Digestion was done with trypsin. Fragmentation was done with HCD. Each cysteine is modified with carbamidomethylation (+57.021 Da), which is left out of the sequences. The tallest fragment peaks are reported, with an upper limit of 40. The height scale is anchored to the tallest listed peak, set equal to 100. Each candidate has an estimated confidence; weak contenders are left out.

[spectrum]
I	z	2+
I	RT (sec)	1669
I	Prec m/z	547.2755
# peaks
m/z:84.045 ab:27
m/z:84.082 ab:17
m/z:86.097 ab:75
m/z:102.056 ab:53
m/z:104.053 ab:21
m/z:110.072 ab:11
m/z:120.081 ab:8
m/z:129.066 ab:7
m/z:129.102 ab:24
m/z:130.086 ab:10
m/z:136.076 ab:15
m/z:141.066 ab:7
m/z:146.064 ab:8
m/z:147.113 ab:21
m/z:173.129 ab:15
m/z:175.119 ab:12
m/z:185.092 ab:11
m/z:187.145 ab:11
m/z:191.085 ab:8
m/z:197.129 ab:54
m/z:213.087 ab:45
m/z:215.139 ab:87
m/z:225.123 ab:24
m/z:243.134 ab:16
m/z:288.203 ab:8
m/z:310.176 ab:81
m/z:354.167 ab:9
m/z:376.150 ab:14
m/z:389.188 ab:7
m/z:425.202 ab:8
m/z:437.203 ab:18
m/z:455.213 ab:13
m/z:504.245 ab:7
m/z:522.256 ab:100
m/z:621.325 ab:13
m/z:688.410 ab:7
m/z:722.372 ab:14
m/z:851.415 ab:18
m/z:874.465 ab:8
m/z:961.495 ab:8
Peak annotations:
- imm. E-H2O, 84.05
- imm. K-NH3, 84.08
- imm. L/I, 86.10
- a1, 102.06
- y1-H2O, 129.10
- y1-NH3, 130.09
- imm. Y, 136.08
- y1, 147.11
- int. PD-CO, 185.09
- int. VP, 197.13
- int. PD, 213.09
- a2, 215.14
- b2-H2O, 225.12
- b2, 243.13
- y2, 310.18
- b3-H2O, 354.17
- int. PDY, 376.15
- y3, 425.20
- b4-H2O, 455.21
- y4-H2O, 504.25
- y4, 522.26
- y5, 621.33
- y6, 722.37
- y7, 851.42
Possible identities:
- ELETVPDYK (firm, 99%)
Molecular formula: C49H76N10O18
Calculated monoisotopic mass: 1092.5339 Da
Error: +2.3 ppm
Neutral mass: 1092.536 Da
Order not fixed by the main ion series: E1-L2